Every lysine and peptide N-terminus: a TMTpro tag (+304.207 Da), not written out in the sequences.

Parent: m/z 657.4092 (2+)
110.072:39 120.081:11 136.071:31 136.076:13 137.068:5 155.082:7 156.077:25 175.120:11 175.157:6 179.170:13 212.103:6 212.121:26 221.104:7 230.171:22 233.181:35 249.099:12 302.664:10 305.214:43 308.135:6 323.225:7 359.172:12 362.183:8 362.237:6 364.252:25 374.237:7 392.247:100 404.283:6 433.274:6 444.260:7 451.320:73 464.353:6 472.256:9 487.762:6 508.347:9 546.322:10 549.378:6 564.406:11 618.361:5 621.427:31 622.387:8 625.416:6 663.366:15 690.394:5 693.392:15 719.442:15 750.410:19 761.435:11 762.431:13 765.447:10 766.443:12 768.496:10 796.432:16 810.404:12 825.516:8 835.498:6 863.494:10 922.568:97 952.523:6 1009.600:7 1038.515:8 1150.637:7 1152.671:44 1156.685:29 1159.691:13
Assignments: 120.081 (imm(F)), 305.214 (intact tag), 359.172 (int. PGFG), 364.252 (a1), 392.247 (b1), 451.320 (y1), 472.256 (int. PGFGI), 546.322 (b3), 564.406 (y2), 621.427 (y3), 693.392 (b4), 750.410 (b5), 768.496 (y4), 825.516 (y5), 835.498 (a6), 863.494 (b6), 922.568 (y6)
Rank 1: SPGFGIK
Posterior probability: 99%
Modifications: only the fixed ones
Matched intensity: 45%
Backbone bonds with an ion: 6 of 6
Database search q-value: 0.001
Protein: Pre-mRNA-processing factor 40 homolog B (Prpf40b, Q80W14)
Protein's organism: Mus musculus
Neutral mass: 1312.804 Da
Order not shown by the fragments: none

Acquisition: The sample originates from Mus musculus. Sample details: material: whole brain. The proteins had been digested by trypsin. Acquisition: HCD on Q Exactive HF-X.